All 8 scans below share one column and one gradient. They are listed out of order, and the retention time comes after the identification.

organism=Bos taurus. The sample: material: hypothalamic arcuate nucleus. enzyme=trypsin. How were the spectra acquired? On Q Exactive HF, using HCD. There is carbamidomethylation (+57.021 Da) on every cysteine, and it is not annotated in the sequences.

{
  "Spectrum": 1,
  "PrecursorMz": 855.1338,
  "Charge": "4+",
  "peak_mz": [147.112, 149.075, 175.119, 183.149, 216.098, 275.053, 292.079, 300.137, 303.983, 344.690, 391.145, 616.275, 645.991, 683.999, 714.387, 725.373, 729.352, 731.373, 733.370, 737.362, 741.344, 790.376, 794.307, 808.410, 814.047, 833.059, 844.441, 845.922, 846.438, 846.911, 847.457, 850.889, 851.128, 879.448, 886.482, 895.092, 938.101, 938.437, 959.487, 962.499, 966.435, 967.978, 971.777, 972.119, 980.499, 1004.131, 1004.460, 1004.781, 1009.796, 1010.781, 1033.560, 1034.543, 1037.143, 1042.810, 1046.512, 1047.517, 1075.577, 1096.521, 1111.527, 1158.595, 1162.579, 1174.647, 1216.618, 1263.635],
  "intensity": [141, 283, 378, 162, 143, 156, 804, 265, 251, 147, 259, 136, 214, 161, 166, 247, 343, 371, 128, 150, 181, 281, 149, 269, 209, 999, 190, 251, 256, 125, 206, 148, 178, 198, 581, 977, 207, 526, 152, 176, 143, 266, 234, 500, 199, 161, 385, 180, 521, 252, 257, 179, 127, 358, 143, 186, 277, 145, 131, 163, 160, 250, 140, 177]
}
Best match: MCVNTEWGAFGDDGALEDIRTEFDREIDR
Conf.: 0.99
Ions assigned: y1 175.119, b2 292.079, y5^2 344.690, b3 391.145, y17^3 683.999, y11^2 725.373, y19^3 741.344, y20^3 790.376, y21^3 814.047, y22^3 833.059, precursor-NH3^4 850.889, y23^3 895.092, y24^3 938.101, y24^3 iso1 938.437, y16-NH3^2 959.487, y16^2 967.978, y25^3 971.777, y25^3 iso1 972.119, y26^3 1009.796, y27^3 1042.810, y19^2 1111.527
Recorded at 98.8 min

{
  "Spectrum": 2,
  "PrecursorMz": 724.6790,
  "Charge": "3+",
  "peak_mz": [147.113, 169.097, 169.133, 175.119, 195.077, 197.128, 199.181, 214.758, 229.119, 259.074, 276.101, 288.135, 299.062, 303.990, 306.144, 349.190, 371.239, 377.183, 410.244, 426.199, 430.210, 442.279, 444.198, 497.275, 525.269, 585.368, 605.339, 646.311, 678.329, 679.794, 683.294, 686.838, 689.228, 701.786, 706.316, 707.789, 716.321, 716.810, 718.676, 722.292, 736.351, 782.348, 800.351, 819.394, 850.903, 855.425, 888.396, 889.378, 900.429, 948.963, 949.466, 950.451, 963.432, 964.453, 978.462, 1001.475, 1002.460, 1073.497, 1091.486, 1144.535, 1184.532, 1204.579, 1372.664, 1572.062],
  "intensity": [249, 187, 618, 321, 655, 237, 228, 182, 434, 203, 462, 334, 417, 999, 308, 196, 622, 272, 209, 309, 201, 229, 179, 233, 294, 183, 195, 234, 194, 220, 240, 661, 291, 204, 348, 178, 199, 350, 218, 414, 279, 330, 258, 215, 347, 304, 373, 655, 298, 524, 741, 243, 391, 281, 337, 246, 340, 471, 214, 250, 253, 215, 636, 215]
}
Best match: QM[+15.9949]PVGGDVPALQLQYDHCK
Conf.: 0.99
Ions assigned: y1 147.113, b2-NH3 259.074, b2 276.101, internal-PVGGD 426.199, y3 444.198, internal-PVGGDV 525.269, y11-NH3^2 678.329, b7-H2O 683.294, y11^2 686.838, precursor-H2O^3 718.676, y5 722.292, b8-H2O 782.348, b8 800.351, y15^2 850.903, y16^2 900.429, y17^2 948.963, y17^2 iso1 949.466, b10-H2O 950.451, y7 963.432, y8-H2O 1073.497, y8 1091.486, y9 1204.579, y11 1372.664
Recorded at 62.0 min

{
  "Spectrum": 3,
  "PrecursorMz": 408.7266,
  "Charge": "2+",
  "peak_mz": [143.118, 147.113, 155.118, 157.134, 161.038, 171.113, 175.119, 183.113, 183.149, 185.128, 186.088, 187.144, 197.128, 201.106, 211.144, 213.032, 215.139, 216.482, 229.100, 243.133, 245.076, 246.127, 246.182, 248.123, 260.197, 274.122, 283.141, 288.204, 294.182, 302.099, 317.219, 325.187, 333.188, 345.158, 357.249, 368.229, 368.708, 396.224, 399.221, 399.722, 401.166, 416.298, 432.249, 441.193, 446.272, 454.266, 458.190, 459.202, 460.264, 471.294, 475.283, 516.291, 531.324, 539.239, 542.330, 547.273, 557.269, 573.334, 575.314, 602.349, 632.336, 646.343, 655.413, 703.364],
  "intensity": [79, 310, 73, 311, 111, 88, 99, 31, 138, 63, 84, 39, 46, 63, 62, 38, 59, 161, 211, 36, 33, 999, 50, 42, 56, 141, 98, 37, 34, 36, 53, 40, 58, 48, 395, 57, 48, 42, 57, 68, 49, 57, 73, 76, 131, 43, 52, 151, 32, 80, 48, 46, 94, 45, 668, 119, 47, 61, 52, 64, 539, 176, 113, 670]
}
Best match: LGVDDAVK
Conf.: 0.99
Ions assigned: a2 143.118, y1 147.113, b2 171.113, y2 246.182, internal-DDA 302.099, y3 317.219, precursor-H2O^2 399.722, internal-VDDA 401.166, y4 432.249, y5 547.273, y6 646.343, y7 703.364
Recorded at 33.2 min

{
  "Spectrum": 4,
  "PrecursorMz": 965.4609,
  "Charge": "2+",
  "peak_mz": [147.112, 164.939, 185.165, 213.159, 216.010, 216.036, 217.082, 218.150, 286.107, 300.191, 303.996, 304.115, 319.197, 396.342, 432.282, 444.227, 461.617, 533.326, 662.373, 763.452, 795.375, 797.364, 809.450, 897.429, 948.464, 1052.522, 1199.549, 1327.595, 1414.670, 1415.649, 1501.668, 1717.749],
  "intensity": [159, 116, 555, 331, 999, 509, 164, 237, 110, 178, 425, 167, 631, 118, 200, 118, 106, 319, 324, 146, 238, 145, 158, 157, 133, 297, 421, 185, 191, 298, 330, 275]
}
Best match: VISESSQM[+15.9949]NEFETLTAK
Conf.: 0.99
Ions assigned: y1 147.112, a2 185.165, b2 213.159, internal-SE 217.082, y2 218.150, b3 300.191, internal-SES 304.115, y3 319.197, y4 432.282, y5 533.326, y6 662.373, y7 809.450, y9 1052.522, y10 1199.549, y11 1327.595, y12 1414.670, y13 1501.668, y15 1717.749
Recorded at 59.8 min

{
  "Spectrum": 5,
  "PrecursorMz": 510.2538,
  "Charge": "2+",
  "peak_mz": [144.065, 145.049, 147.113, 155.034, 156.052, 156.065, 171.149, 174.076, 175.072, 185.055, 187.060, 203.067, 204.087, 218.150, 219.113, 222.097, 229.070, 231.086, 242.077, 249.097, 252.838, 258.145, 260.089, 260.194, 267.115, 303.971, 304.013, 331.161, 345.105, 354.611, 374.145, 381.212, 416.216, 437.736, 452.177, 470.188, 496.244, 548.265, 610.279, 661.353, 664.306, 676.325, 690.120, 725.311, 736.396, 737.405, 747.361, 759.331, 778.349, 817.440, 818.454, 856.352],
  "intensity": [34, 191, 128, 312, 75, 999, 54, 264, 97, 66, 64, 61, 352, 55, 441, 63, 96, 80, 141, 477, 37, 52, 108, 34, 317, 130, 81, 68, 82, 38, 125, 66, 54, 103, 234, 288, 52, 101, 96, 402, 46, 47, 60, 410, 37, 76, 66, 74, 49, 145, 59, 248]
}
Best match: DSGVLDQSAK
Conf.: 0.99
Ions assigned: y1 147.113, a2 175.072, b2-H2O 185.055, b2 203.067, y2 218.150, b3-H2O 242.077, b3 260.089, y4-NH3 416.216, y5 548.265, y6 661.353, y8 817.440
Probable co-eluting peptide: YMDNDYAK (2+), giving y3 381.212, y4 496.244, y5 610.279, y6 725.311, y7 856.352
Recorded at 23.8 min

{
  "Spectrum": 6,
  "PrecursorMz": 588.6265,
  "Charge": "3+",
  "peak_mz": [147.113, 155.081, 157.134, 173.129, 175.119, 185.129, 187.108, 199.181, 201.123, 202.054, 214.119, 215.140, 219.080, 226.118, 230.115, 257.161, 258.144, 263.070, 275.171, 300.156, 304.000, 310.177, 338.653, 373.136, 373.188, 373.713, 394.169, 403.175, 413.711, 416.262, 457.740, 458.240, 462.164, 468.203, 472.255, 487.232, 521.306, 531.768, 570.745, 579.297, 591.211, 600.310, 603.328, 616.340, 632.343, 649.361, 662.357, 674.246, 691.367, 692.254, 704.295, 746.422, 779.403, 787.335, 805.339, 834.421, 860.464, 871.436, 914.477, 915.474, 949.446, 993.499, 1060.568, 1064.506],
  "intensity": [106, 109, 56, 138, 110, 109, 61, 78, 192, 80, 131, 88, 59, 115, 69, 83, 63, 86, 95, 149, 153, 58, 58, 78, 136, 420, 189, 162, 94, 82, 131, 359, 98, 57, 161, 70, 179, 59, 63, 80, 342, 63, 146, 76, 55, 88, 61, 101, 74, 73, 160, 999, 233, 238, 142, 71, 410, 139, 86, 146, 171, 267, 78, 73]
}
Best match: AM[+15.9949]DQEITVNPQFVQK
Conf.: 0.99
Ions assigned: y1 147.113, b2-CH4SO 155.081, b2 219.080, y2-H2O 257.161, y2-NH3 258.144, y2 275.171, internal-DQE 373.136, internal-PQF 373.188, y6^2 373.713, b4 462.164, internal-PQFV 472.255, internal-NPQF 487.232, y4 521.306, b5 591.211, internal-PQFVQ 600.310, y5-NH3 632.343, y5 649.361, b6 704.295, y6 746.422, b7-H2O 787.335, b7 805.339, y7 860.464, y9 1060.568
Probable co-eluting peptide: LADVYQAELR (2+), giving y1 175.119, b2 185.129, b3 300.156, y5 616.340, y6 779.403, y8 993.499
Recorded at 56.5 min

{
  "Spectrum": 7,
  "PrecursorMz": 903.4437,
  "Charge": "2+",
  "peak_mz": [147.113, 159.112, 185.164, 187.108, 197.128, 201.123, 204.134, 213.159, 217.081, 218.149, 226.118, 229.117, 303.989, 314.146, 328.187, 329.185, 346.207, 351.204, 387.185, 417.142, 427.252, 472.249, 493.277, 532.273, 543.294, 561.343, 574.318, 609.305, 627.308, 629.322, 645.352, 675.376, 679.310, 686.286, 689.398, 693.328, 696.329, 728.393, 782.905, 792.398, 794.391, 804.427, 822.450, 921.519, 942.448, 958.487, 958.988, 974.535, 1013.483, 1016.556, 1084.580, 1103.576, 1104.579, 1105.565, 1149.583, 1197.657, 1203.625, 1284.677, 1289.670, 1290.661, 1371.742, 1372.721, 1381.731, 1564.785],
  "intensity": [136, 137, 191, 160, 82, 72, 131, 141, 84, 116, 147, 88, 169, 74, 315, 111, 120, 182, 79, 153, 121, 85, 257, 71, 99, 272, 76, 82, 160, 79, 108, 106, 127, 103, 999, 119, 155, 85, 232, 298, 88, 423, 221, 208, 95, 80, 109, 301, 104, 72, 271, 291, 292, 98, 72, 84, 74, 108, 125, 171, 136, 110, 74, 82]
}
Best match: ETGM[+15.9949]SSLYVFNPIFGK
Conf.: 0.99
Ions assigned: y1 147.113, y2-NH3 187.108, y2 204.134, y3 351.204, b4-H2O 417.142, y5 561.343, y6 675.376, y7 822.450, y8 921.519, y9 1084.580, y10 1197.657, y11 1284.677, y12 1371.742
Probable co-eluting peptide: VIDVFAM[+15.9949]PQSGTGVSVEAVDPVFQAK (3+), giving b2 213.159, y2 218.149, b3 328.187, y3 346.207, b4 427.252, y4 493.277, y6 689.398, b7 792.398, y7 804.427, y9 974.535, y10 1103.576, y12 1289.670
Recorded at 97.2 min

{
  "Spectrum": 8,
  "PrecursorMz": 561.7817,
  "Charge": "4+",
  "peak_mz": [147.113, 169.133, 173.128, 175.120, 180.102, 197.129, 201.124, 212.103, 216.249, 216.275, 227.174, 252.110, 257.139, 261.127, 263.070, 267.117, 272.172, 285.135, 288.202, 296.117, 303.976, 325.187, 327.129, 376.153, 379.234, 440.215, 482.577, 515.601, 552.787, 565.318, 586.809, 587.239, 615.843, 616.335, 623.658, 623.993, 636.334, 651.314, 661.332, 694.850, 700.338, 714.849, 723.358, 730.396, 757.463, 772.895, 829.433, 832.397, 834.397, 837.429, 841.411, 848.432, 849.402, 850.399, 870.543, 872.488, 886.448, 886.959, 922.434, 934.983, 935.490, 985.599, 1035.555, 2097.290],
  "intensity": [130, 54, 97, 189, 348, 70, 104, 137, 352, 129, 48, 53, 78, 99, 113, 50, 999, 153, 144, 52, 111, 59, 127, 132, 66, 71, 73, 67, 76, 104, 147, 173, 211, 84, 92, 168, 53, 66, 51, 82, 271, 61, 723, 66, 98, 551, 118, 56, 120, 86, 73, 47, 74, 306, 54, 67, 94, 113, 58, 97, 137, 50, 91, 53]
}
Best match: IM[+15.9949]DPNIVGSEHYDVARGVQK
Conf.: 0.99
Ions assigned: y1 147.113, b2-CH4SO 197.129, b2 261.127, internal-PNI 325.187, internal-DPN 327.129, b3 376.153, y7^2 379.234, internal-DPNI 440.215, y13^3 482.577, y14^3 515.601, y10^2 586.809, b5 587.239, y17^3 623.658, y17^3 iso1 623.993, b6-CH4SO 636.334, y12^2 694.850, b6 700.338, y13-NH3^2 714.849, y13^2 723.358, y7 757.463, y14^2 772.895, y15^2 829.433, y8 872.488, y16^2 886.448, y17^2 934.983, y17^2 iso1 935.490, y9 1035.555
Recorded at 49.4 min